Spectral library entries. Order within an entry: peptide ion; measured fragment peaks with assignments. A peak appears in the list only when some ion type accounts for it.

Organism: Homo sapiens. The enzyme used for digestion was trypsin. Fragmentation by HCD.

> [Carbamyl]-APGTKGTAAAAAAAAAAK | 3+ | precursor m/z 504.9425
214.118   100 (internal AAA), 573.336   96 (y7), 285.155   84 (internal AAAA), 644.374   71 (y8),
498.267   69 (b5), 212.103   63 (b2), 502.299   52 (y6), 786.441   49 (y10),
715.409   43 (y9), 289.188   30 (y3), 360.224   29 (y4), 638.321   29 (b7-18),
147.113   26 (y1), 431.261   24 (y5), 656.331   24 (b7), 230.114   23 (internal GTA),
857.481   22 (y11), 355.185   21 (b8-18(2+)), 218.150   20 (y2), 129.102   12 (y1-18),
301.150   12 (internal GTAA), 727.371   11 (b8), 390.706   10 (b9-18(2+)), 709.363   9 (b8-18),
319.667   8 (b7-18(2+)), 328.671   7 (b7(2+)), 130.087   7 (y1-17)
How sure: 85%
Other contenders: APGTK[Carbamyl]GTAAAAAAAAAAK | 15%